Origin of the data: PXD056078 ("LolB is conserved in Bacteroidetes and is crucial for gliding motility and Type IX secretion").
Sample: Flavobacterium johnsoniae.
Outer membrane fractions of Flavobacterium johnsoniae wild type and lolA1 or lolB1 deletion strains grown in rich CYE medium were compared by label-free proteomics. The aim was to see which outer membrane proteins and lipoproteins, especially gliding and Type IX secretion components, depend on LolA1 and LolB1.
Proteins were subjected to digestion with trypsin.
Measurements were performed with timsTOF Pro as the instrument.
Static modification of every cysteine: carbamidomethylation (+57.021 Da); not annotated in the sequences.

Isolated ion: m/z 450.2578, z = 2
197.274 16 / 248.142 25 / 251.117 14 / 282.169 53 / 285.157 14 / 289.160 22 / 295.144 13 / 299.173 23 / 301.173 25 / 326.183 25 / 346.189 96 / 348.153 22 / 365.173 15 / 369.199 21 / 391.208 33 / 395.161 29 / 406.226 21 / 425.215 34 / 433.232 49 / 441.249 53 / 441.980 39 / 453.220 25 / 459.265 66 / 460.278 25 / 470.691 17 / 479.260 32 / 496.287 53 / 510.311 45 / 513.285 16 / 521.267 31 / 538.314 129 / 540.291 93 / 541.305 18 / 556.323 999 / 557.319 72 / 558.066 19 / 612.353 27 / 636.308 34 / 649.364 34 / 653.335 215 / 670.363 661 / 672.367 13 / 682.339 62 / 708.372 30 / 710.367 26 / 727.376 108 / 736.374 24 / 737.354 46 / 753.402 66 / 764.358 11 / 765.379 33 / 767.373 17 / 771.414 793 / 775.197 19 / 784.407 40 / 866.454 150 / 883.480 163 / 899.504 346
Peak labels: int IGN = 285.157 | y2 = 289.160 | b3-H2O = 326.183 | y3 = 346.189 | b4 = 441.249 | y4 = 459.265 | y5 = 556.323 | y6-NH3 = 653.335 | y6 = 670.363 | b7-NH3 = 708.372 | y7-H2O = 753.402 | y7 = 771.414 | precursor = 899.504
Ranking:
* KTNPIGNR: very high, 99%
Formula: C37H66N14O12
Mass error: +2.9 ppm
Intensity explained: 65%
Backbone bonds with an ion: 6 of 7
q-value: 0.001
Species: Flavobacterium johnsoniae
Neutral mass: 898.501 Da
Stretches of unproven order: N7-R8